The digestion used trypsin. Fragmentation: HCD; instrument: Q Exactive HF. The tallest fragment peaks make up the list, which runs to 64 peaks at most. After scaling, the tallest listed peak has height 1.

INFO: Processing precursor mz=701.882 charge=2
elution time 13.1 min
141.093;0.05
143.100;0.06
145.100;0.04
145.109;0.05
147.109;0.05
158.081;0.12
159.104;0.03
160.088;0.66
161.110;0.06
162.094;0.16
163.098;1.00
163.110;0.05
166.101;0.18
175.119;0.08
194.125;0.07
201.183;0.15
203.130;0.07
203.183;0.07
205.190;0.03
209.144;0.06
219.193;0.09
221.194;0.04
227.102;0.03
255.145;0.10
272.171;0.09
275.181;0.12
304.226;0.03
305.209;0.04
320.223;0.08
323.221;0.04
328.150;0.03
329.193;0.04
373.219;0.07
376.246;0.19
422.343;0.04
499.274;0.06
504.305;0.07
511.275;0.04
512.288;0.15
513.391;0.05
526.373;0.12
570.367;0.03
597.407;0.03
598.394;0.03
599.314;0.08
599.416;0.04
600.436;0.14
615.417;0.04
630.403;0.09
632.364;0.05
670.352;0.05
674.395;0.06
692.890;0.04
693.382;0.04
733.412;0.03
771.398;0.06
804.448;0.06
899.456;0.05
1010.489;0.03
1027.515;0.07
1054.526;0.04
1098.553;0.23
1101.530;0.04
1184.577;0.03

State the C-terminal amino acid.
Arginine, written R.

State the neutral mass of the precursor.
Taking the proton mass 1.00728 off the m/z and then multiplying by 2 gives 1401.749 Da.

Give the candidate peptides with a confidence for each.
[iTRAQ8plex]-AQQTAPETPR 99%

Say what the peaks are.
175.119 y1
255.145 y2-NH3
272.171 y2
373.219 y3
376.246 b1
504.305 b2
599.314 y5
632.364 b3
670.352 y6
733.412 b4
771.398 y7
804.448 b5
899.456 y8
1010.489 y9-NH3
1027.515 y9

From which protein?
Cytochrome f (petA, B0JXB8), residues 49 to 58.

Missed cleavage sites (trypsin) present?
Missed sites: 0.

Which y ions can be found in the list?
y1, y2, y3, y5, y6, y7, y8 and y9.